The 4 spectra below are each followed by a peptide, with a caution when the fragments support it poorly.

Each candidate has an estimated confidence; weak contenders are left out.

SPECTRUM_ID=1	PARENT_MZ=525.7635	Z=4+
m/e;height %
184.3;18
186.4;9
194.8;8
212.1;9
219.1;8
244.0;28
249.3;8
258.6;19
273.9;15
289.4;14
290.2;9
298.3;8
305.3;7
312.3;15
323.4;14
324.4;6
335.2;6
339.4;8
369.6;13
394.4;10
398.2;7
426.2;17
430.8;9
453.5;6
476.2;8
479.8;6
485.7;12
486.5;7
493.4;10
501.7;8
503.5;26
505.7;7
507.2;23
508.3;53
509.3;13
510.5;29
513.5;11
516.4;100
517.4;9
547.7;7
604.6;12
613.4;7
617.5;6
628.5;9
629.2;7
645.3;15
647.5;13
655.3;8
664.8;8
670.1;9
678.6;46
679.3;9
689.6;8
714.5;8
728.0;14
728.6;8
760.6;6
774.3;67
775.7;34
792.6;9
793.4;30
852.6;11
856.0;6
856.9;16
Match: LSHLEDENRNFVEQVNR with an M+1 precursor
P(correct): 99%
Chemical formula: C88H139N29O31
Observed mass: 2099.025 Da (M+1 peak)
Order not fixed by the main ion series: L1-E5, D6-E7, N8-R9, N10-F11, N16-R17
Explained peaks:
y4: 516.4
b11 2+: 678.6
y8 2+: 503.5
y10 3+: 426.2
y5: 645.3
b12 2+: 728.0
y2: 289.4
y5 2+: 323.4
b13 2+: 792.6
y4 iso1: 517.4
y3 2+: 194.8
y12 2+: 760.6

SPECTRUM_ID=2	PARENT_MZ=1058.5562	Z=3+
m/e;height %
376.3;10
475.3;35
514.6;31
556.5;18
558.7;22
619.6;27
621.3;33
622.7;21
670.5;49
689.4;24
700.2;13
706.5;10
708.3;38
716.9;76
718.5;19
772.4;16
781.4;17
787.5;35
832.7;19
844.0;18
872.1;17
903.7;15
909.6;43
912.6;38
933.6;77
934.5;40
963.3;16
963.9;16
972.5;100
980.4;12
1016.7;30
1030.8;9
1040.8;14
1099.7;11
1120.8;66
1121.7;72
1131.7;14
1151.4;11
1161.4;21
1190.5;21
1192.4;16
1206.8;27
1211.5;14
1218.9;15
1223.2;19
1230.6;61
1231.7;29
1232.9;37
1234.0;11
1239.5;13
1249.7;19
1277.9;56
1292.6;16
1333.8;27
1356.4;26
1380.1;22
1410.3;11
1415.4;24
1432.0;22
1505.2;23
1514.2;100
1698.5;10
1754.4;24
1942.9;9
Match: TLFDKINGIEVPSVDLVNGLDPQSPYDVK with an M+1 precursor
P(correct): 55%
Other candidates: TLFDKINGIEVPSVDLVN(deam)GLDPQSPYDVK [35%]
Either deamidation, or the instrument picked a heavier isotope.
Observed mass: 3172.647 Da (M+1 peak)
Explained peaks (best match):
b28 2+: 1514.2
y18 2+: 972.5
y8: 933.6
b21 2+: 1120.8
b11: 1230.6
y8 iso1: 934.5
y6: 708.3
b23 2+: 1232.9
y5: 621.3
b11 iso1: 1231.7
b28-NH3 2+ or b28-H2O 2+: 1505.2
y10: 1161.4
b6: 718.5
b10: 1131.7
y18: 1942.9

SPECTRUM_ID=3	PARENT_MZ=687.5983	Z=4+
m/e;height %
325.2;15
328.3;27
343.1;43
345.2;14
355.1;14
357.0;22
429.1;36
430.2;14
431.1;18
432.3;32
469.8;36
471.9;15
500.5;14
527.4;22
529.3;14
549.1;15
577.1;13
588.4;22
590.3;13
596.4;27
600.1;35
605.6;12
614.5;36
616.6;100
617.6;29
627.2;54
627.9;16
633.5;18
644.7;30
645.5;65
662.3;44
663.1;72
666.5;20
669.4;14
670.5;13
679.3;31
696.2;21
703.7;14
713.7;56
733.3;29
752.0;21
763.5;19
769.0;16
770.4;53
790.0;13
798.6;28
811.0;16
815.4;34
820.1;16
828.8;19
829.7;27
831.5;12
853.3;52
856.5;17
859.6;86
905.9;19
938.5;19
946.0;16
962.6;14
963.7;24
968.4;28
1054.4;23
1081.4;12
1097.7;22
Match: TADGDEGGKHQLITATVN(deam)GGKLYIC(cam)K
P(correct): 95%
Chemical formula: C117H191N33O41S
Error: +1.6 ppm
Observed mass: 2746.364 Da
Order not fixed by the main ion series: T1-G4, D5-K9, Q11-L12, A15-T16, L22-K26
Explained peaks:
y12 2+: 663.1
y13 2+: 713.7
y14 2+: 770.4
b10: 968.4
b16 2+: 798.6
y9 2+: 527.4
y5: 696.2
y8: 938.5
b20 2+: 962.6
b4: 345.2
b12 2+: 605.6
b9: 831.5

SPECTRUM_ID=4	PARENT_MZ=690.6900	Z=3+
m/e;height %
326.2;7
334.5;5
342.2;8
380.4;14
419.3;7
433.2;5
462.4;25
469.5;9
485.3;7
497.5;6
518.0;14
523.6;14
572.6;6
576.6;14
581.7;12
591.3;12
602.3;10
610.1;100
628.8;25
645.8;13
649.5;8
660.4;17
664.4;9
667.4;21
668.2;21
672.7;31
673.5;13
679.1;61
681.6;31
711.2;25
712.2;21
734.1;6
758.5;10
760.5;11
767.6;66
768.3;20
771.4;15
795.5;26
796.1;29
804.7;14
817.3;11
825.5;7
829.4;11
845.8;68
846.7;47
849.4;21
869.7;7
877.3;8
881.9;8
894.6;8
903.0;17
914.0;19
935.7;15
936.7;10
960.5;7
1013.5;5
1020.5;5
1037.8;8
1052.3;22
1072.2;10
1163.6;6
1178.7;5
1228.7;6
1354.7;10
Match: ELHGVISGRDDEIADLTTK with an M+1 precursor
P(correct): 90%
Chemical formula: C87H145N25O33
Observed mass: 2069.048 Da (M+1 peak)
Order not fixed by the main ion series: E1-L2, G8-D15, L16-K19
Explained peaks:
y17 3+: 610.1
y16 2+: 845.8
y14 2+: 767.6
b15-H2O 2+: 795.5
y13 2+ or b13 2+: 711.2
y4: 462.4
y12 2+: 667.4
y17 2+: 914.0
b15 2+: 804.7
b3: 380.4
b12-H2O 2+: 645.8
y15 2+: 817.3
y14-H2O 2+: 758.5
b6: 649.5
b4-H2O: 419.3

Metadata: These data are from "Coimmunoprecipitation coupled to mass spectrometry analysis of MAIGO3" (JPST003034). Sample organism: Arabidopsis thaliana. The study seeks proteins that interact with MAIGO3, a plant-specific ER transmembrane protein that stabilizes Golgi-associated ER exit sites in Arabidopsis. GFP-MAIGO3 was immunoprecipitated and co-purified proteins were identified by mass spectrometry. Enzyme used for proteolysis: trypsin. The instrument used was LTQ Orbitrap. Fragments were measured at unit resolution, so match them within 0.5 m/z.